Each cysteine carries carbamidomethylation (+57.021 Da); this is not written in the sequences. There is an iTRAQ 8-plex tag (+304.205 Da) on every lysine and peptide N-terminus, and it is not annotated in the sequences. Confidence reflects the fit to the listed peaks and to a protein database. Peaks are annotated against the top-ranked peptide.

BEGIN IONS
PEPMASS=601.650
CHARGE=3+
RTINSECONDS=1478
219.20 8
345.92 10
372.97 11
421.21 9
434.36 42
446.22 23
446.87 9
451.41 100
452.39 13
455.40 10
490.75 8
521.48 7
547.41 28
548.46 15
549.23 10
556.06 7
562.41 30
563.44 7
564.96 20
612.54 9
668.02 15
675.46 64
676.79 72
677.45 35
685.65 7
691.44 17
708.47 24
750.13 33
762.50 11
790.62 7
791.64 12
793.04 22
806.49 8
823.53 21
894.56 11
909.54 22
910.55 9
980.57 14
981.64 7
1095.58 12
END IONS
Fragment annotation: 451.41 y1 | 708.47 y3 | 823.53 y4 | 894.56 y5 | 521.48 y6^2 | 564.96 y7^2 | 685.65 y9^2 | 434.36 b1 | 547.41 b2 | 675.46 b3 | 762.50 b4 | 909.54 b5 | 455.40 b5^2 | 980.57 b6 | 490.75 b6^2 | 1095.58 b7 | 612.54 b8^2 | 676.79 b9^2 | 562.41 y2-18 | 691.44 y3-17 | 806.49 y4-17 | 556.06 y7-18^2 | 668.02 b9-18^2 | 452.39 y1 M+1 | 910.55 b5 M+1 | 981.64 b6 M+1
Peptide candidates:
- ELQSM[+15.9949]ADQEK (prob. 99%)
Molecular formula: C61[13C]14H127N19[15N]2O27S
Matched intensity: 74%
Bonds covered: 9 of 9
Observed mass: 1801.928 Da
Residues whose order the peaks leave open: none

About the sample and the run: Material from Rattus rattus was analysed. Experimental condition: material: INS-1E insulinoma cells; strain: INS-1E. Digestion was done with trypsin. The measurements used LTQ Orbitrap Velos as the mass spectrometer and CID for fragmentation. Fragments were measured at unit resolution, so match them within 0.5 m/z.